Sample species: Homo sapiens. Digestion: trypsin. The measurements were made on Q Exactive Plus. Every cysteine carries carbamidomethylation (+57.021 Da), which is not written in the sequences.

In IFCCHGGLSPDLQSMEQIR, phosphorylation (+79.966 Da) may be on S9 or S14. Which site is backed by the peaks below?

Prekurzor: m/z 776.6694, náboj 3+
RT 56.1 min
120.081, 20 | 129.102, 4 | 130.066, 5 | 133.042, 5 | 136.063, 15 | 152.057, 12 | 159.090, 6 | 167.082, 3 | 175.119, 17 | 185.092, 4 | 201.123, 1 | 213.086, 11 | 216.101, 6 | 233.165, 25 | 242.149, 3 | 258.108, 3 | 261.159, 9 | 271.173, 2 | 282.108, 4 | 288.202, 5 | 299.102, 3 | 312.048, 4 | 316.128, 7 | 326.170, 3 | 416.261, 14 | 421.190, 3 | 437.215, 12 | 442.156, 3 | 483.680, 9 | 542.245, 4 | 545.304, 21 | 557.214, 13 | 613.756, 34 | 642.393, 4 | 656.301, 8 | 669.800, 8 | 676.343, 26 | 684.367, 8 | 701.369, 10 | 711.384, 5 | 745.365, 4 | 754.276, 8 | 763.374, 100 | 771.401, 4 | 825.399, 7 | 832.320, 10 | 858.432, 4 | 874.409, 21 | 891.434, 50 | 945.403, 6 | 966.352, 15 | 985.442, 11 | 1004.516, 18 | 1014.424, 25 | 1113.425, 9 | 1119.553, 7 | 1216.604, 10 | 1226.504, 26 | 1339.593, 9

The peptide is IFCCHGGLS(ph)PDLQSMEQIR, with the modification on S9. S9 accounts for y6 at 763.374, y7 at 891.434 and y8 at 1004.516, which S14 cannot do.

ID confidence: 0.99
Peak annotations: y1 (175.119) | y2 (288.202) | y3 (416.261) | y4 (545.304) | y5 (676.343) | y6 (763.374) | y7 (891.434) | y8 (1004.516) | y9 (1119.553) | y10 (1216.604) | b2 (261.159) | b3 (421.190) | b7 (832.320) | b8 (945.403) | y2-NH3 (271.173) | y6-H2O (745.365) | y7-H2O++ (437.215) | y15-H3PO4++ (825.399) | y17-H3PO4++ (985.442) | b9-H3PO4 (1014.424) | b11-H3PO4 (1226.504) | b11-H3PO4++ (613.756) | b12-H3PO4 (1339.593) | a2 (233.165) | internal PD-CO (185.092) | internal PD (213.086) | internal LQ (242.149) | internal EQ (258.108) | internal PDL (326.170) | immonium F (120.081) | immonium C(cam) (133.042)